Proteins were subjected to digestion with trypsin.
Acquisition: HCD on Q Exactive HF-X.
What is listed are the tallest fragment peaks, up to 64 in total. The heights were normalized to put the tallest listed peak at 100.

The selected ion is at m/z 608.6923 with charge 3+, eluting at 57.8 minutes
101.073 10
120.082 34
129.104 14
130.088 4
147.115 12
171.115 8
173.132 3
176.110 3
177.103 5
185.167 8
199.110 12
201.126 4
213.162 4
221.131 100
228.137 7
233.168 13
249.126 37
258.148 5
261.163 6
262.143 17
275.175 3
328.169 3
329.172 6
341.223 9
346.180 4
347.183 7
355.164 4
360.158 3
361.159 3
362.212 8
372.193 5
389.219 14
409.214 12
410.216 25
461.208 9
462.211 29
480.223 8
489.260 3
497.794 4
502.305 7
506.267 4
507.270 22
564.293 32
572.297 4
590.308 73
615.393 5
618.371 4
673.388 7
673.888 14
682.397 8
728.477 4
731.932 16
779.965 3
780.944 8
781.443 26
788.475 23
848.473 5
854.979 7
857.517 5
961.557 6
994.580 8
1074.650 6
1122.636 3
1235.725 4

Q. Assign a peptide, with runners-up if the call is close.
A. TFLVQLQHELLINQK
Reliability: secure, 99%

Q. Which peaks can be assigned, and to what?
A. imm(Q) at 101.073, imm(F) at 120.082, y1-H2O at 129.104, y1-NH3 at 130.088, y1 at 147.115, internal LV-CO at 185.167, internal LV at 213.162, a2 at 221.131, internal VQ at 228.137, internal FL-CO at 233.168, b2 at 249.126, y2-NH3 at 258.148, internal FL at 261.163, y2 at 275.175, internal LVQ at 341.223, b3 at 362.212, y3-NH3 at 372.193, y3 at 389.219, y8++ at 497.794, y4 at 502.305, internal QLQH at 507.270, y5 at 615.393, y10++ at 618.371, y11-H2O++ at 673.388, y11-NH3++ at 673.888, y11++ at 682.397, y6 at 728.477, y12++ at 731.932, y13-NH3++ at 779.965, y13++ at 788.475, y7 at 857.517, y8 at 994.580, y9 at 1122.636, y10 at 1235.725

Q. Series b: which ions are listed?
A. b2 and b3.

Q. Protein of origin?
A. DsbA family protein (KII88_01260, A0AB35FX92, Leuconostoc gelidum), residues 89 to 103; it is shared, with other genes numbering 1.

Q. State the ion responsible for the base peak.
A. The identity of the m/z 221.131 peak is a2: the first 2 residues (TF), charge 1+, minus CO.

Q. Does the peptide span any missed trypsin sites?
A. No missed cleavages.